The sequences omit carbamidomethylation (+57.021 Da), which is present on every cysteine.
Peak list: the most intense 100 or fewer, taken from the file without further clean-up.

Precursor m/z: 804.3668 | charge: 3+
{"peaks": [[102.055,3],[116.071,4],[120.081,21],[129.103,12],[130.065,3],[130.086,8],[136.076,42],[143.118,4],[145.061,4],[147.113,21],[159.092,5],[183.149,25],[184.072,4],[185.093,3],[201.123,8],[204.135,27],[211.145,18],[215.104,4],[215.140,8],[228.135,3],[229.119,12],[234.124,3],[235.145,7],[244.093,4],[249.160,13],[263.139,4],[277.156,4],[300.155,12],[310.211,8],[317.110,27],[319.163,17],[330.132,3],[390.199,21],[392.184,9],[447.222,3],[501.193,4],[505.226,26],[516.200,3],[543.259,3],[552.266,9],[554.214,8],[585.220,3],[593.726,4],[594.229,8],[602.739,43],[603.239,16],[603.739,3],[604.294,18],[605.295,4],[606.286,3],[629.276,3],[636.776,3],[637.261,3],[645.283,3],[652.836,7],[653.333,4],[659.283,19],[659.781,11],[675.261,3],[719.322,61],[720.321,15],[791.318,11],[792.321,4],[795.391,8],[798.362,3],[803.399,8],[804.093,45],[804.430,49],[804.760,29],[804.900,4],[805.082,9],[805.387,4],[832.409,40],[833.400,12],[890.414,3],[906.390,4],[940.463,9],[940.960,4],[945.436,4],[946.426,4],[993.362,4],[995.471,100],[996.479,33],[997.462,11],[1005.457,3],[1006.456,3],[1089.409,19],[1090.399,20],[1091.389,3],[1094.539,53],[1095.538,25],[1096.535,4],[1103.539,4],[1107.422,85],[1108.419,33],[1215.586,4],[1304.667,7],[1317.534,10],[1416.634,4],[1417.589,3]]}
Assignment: GSGDPSSSSSSGNPLVYLDVDAN[Deamidated]GK
Certainty: very high, 99%
PTMs: deamidation on N23
Elemental formula: C99H155N27O43
Calculated mass: 2410.0772 Da
Mass error: +0.6 ppm
Bond coverage: 15 of 24
Neutral mass: 2410.079 Da
Ion assignments: 129.10 y(1)-H2O, 130.09 y(1)-NH3, 136.08 Imm-Y, 145.06 b(2), 147.11 y(1), 183.15 internal PL-CO, 184.07 b(3)-H2O, 185.09 internal PS, 201.12 internal LD-CO, 204.14 y(2), 211.15 internal PL, 215.10 internal DV, 229.12 internal LD, 235.15 internal VY-CO, 244.09 internal AN[Deamidated]G, 249.16 internal YL-CO, 263.14 internal VY, 277.16 internal YL, 310.21 internal PLV, 317.11 b(4), 319.16 y(3), 330.13 internal DVD, 390.20 y(4), 392.18 internal YLD, 501.19 b(6), 505.23 y(5), 604.29 y(6), 605.30 y(6) iso1, 652.84 y(12)^2, 653.33 y(12)^2 iso1, 675.26 b(8), 719.32 y(7), 720.32 y(7) iso1, 798.36 precursor-H2O^3, 832.41 y(8), 995.47 y(9), 996.48 y(9) iso1, 1089.41 b(13)-H2O, 1090.40 b(13)-NH3, 1094.54 y(10), 1095.54 y(10) iso1, 1096.54 y(10) iso2, 1107.42 b(13), 1108.42 b(13) iso1, 1304.67 y(12), 1416.63 b(16)

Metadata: The sample was taken from Homo sapiens. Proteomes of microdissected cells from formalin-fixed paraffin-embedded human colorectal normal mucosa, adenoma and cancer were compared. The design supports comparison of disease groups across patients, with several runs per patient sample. Conditions of this sample: material: colorectal tissue, microdissected cells (FFPE); clinical group: adenoma. The protease used was trypsin. Fragmentation technique: HCD.